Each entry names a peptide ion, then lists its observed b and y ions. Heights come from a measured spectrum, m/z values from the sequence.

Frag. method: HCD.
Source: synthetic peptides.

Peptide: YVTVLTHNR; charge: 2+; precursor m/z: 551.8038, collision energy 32
(175.119,5) = y1
(263.139,26) = b2
(264.138,4) = y4(2+)
(289.162,5) = y2
(320.680,8) = y5(2+)
(364.187,13) = b3
(370.214,4) = y6(2+)
(420.738,20) = y7(2+)
(426.221,11) = y3
(463.255,1) = b4
(470.272,6) = y8(2+)
(527.268,33) = y4
(640.353,56) = y5
(739.421,28) = y6
(840.469,100) = y7
(939.537,6) = y8

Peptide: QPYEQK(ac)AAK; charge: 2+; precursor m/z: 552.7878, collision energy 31
(147.113,62) = y1
(218.150,65) = y2
(226.119,2) = b2
(289.187,64) = y3
(389.182,2) = b3
(440.232,25) = y7(2+)
(459.293,77) = y4
(488.759,25) = y8(2+)
(518.225,7) = b4
(587.351,96) = y5
(646.283,11) = b5
(716.394,84) = y6
(879.457,100) = y7
(958.463,8) = b8
(976.510,5) = y8

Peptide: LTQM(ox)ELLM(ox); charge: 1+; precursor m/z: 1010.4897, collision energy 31
(166.053,32) = y1
(215.139,12) = b2
(279.137,55) = y2
(343.198,31) = b3
(392.221,15) = y3
(490.233,49) = b4
(521.264,8) = y4
(619.276,100) = b5
(732.360,61) = b6
(796.358,6) = y6
(845.444,12) = b7

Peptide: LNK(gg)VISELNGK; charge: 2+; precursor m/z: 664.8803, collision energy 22
(147.113,6) = y1
(204.134,17) = y2
(228.134,17) = b2
(318.177,16) = y3
(431.261,15) = y4
(470.272,51) = b3
(551.317,61) = y9(2+)
(560.304,14) = y5
(569.341,45) = b4
(608.338,58) = y10(2+)
(647.336,94) = y6
(682.425,46) = b5
(760.420,100) = y7
(769.457,5) = b6
(859.488,81) = y8
(898.499,12) = b7
(1011.583,14) = b8
(1101.626,29) = y9
(1125.626,11) = b9